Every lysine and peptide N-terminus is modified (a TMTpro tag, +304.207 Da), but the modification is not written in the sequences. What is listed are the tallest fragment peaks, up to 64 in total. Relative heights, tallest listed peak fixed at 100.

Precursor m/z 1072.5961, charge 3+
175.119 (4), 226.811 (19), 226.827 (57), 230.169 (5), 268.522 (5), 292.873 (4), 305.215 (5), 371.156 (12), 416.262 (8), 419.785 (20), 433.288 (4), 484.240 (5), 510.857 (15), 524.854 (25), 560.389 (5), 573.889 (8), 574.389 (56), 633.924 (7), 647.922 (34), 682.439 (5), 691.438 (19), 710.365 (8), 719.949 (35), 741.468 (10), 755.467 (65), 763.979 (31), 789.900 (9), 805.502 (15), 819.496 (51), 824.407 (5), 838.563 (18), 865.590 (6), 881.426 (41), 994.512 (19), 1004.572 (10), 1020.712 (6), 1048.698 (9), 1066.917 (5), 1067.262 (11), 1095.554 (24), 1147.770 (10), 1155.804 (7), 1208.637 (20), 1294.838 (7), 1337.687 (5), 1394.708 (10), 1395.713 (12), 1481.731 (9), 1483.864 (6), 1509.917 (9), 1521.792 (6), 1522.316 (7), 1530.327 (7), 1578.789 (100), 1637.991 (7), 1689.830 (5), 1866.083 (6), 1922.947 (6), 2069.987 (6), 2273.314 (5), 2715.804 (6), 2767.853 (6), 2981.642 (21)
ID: TKPIVFSGAQPSGELTIGNYMGALR, 99%
Modifications: only the fixed ones
Formula: C132[13C]14H237N33[15N]4O41S
Theoretical neutral mass: 3214.7669 Da
Share of listed intensity explained: 70%
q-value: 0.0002
Precursor neutral mass: 3214.766 Da
Ions assigned: y15 (1578.789), b9^2 (755.467), b5^2 (574.389), b10^2 (819.496), y8 (881.426), b8^2 (719.949), b6^2 (647.922), b4^2 (524.854), y10 (1095.554), y11 (1208.637), b2^2 (419.785), y9 (994.512), b7^2 (691.438), b2 (838.563), PSGE internal (371.156), y13 13C (1395.713), b5 (1147.770), b14^2 (1004.572), y13 (1394.708), y15^2 (789.900), y14 (1481.731), b4 (1048.698), b9 (1509.917), y4 (416.262), y6 (710.365), b10 (1637.991), b6 (1294.838), a4 (1020.712), y7 (824.407), prec-NH3^3 (1066.917), y16-NH3 (1689.830), PSGEL internal (484.240), y12 (1337.687), whole tag (305.215), b7-H2O^2 (682.439), y1 (175.119)

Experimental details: The protease used was trypsin. Spectrometer: Orbitrap Fusion Lumos.